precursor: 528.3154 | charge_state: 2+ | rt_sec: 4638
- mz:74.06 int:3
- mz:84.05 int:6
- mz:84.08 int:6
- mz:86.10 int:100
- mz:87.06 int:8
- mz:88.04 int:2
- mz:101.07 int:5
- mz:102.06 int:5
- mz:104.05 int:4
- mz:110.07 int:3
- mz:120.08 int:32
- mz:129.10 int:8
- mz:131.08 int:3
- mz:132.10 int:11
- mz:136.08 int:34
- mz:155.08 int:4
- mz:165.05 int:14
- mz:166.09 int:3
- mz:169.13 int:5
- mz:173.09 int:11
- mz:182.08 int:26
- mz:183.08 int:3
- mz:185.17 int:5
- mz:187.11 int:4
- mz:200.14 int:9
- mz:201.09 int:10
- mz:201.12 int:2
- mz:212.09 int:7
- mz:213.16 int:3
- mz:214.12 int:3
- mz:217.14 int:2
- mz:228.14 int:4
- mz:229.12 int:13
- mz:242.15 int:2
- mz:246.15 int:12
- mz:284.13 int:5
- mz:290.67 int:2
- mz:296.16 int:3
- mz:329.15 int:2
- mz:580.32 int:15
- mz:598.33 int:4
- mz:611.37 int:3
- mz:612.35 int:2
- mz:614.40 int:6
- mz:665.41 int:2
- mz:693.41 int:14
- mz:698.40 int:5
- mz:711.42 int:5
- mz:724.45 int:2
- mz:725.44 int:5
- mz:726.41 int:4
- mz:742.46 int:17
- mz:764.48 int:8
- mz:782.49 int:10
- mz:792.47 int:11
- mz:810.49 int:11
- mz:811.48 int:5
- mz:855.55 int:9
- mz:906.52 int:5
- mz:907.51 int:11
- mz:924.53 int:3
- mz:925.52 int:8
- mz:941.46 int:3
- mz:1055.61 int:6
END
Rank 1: EALQRLVNL (high, 99%)
Mods: none; Formula: C46H82N14O14; Precursor mass error: +2.6 ppm; Share of listed intensity explained: 60%; Backbone bonds with an ion: 7 of 8; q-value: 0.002; From protein: Rho guanine nucleotide exchange factor 2 (ARHGEF2, Q92974); Location: 737-745; Precursor neutral mass: 1054.616 Da; Order not shown by the fragments: E1-A2
Annotation:
ion	m/z
y1	132.10
y2	246.15
y5	614.40
y6	742.46
y7	855.55
b2	201.09
b5	598.33
b6	711.42
b7	810.49
b8	924.53
y2-H2O	228.14
y2-NH3	229.12
y6-NH3	725.44
b2-H2O	183.08
b3-H2O	296.16
b5-H2O	580.32
b5-H2O++	290.67
b6-H2O	693.41
b7-H2O	792.47
b8-H2O	906.52
b8-NH3	907.51
a1	102.06
a2	173.09
a7	782.49
internal-LV-CO	185.17
internal-LV	213.16
internal-VN	214.12
internal-LQ	242.15
E-H2O immonium	84.05
L/I immonium	86.10
N immonium	87.06
Q immonium	101.07

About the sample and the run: The biological source of the sample is Homo sapiens. Sample conditions: extract: MHC class I immunoprecipitated peptides. No digest: the peptides were measured without adding a protease. Mass spectrometer: orbitrap.